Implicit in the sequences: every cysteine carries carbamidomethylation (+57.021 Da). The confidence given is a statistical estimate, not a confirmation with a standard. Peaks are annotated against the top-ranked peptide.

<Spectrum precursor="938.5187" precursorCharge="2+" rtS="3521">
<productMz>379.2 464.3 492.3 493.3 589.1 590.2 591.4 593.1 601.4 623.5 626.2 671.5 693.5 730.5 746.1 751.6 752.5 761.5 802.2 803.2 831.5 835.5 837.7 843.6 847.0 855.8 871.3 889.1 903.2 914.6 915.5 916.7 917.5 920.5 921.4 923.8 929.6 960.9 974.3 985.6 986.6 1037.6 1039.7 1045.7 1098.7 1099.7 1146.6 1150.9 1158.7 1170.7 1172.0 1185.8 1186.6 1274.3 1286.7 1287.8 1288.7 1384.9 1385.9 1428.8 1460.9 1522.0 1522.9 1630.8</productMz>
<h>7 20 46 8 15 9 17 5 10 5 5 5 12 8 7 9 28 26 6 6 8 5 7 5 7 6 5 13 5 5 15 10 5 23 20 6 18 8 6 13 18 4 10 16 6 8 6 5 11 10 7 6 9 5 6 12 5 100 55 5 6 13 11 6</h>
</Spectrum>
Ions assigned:
- a(5), 464.3
- b(5), 492.3
- b(5) 13C, 493.3
- y(5), 601.4
- y(6), 730.5
- y(13)-18(2+), 752.5
- y(13)(2+), 761.5
- b(8), 831.5
- y(7), 843.6
- y(16)(2+), 903.2
- b(9)-18, 914.6
- prec-18(2+), 929.6
- y(9), 1045.7
- b(11), 1146.6
- y(10), 1158.7
- y(11), 1287.8
- y(11) 13C, 1288.7
- y(12), 1384.9
- y(12) 13C, 1385.9
- b(14), 1460.9
- y(13), 1522.0
- y(13) 13C, 1522.9
Match: ALGIHPEITTLENALQR (confidence 99%)
Modified residues: none
Calculated mass: 1875.0214 Da
Precursor mass error: +0.8 ppm
Share of listed intensity explained: 54%
Cleavages seen: 10 of 16
From protein: Amine oxidase (H641_05123, U1FBD3)
Taxon: Cutibacterium granulosum
Measured neutral mass: 1875.023 Da

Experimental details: Organism(s): Cutibacterium granulosum DSM 20700. The peptides result from digestion with trypsin. These are CID spectra acquired on Orbitrap Fusion Lumos. Low-resolution MS/MS; allow 0.5 m/z on fragment masses.